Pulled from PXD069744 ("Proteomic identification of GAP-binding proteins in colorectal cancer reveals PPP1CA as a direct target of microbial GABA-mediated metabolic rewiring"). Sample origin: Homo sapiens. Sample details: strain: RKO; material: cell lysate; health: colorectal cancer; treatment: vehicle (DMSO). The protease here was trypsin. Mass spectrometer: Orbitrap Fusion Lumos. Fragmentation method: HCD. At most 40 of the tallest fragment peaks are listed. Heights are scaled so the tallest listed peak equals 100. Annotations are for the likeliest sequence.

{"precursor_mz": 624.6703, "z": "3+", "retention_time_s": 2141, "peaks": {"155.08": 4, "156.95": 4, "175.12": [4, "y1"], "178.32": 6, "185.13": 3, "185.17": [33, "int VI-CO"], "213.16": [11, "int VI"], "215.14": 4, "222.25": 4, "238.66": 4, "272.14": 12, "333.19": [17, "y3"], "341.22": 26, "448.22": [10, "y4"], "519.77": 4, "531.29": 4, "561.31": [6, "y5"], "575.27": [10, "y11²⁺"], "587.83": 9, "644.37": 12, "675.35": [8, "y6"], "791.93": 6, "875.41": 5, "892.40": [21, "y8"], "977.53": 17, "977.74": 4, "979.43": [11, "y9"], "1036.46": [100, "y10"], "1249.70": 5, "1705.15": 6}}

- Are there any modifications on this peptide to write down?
  Yes, the following: carbamidomethylation on C12.

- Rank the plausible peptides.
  {"GLPVTRVIGSGC[Carbamidomethyl]NLDSAR": "99%"}

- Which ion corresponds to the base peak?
  m/z 1036.46 is labelled y10, which refers to the last 10 residues (GSGCNLDSAR), charge 1+.

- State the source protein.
  L-lactate dehydrogenase C chain (LDHC, P07864), residues 152 to 169.

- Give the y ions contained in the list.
  y1, y3, y4, y5, y6, y8, y9, y10 and y11.